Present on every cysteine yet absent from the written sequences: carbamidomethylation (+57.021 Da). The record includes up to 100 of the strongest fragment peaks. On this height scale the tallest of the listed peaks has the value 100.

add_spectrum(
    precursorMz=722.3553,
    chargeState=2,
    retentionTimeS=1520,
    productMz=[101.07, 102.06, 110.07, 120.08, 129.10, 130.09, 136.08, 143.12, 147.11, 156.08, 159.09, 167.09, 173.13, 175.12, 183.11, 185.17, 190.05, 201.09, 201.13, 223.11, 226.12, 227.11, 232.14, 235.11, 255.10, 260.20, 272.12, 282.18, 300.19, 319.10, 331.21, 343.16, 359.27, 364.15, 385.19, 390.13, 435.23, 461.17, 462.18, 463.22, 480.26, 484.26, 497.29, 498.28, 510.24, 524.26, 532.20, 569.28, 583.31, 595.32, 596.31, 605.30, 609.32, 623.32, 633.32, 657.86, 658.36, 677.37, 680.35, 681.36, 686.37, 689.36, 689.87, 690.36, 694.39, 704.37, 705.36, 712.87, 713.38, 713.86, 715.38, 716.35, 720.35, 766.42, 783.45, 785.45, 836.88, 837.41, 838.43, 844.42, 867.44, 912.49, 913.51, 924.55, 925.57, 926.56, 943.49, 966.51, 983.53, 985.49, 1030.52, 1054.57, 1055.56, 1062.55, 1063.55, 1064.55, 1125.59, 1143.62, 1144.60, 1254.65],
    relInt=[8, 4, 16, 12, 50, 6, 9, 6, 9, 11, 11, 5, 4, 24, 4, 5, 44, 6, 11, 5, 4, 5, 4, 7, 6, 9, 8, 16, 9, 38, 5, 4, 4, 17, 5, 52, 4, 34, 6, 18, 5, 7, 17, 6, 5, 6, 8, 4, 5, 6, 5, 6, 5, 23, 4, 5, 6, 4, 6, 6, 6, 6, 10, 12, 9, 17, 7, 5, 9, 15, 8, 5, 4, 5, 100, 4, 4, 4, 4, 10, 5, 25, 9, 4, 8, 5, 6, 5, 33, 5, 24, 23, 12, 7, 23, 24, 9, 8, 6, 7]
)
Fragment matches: imm E 102.06, y1 175.12, b1 190.05, b2 319.10, y3 331.21, int EAAA 343.16, b3 390.13, b4 461.17, b5 532.20, p-64(2+) 690.36, y8-17 766.42, y8 783.45, y9 912.49, y10-17 966.51, y10 983.53, y11 1054.57, y12 1125.59, y13 1254.65
Proposed sequence: (ac)-M(ox)EAAAEPGNLAGVR
ID confidence: secure
Other possibilities: none
Modifications: acetylation on the N-terminus and oxidation on M1
Calculated monoisotopic mass: 1442.6824 Da
Precursor mass error: +9.5 ppm
Matched intensity: 38%
Source protein: Cytosolic Fe-S cluster assembly factor NUBP2 (NUBP2, Q9Y5Y2)
Species: Homo sapiens
Precursor neutral mass: 1442.696 Da
Order not fixed by the main ion series: P7-A11, G12-V13

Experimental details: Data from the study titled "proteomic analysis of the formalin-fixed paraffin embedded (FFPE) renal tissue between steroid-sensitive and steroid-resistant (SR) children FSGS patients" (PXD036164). Material from Homo sapiens was analysed. The digesting enzyme was trypsin. Spectra from Q Exactive HF, fragmentation method HCD.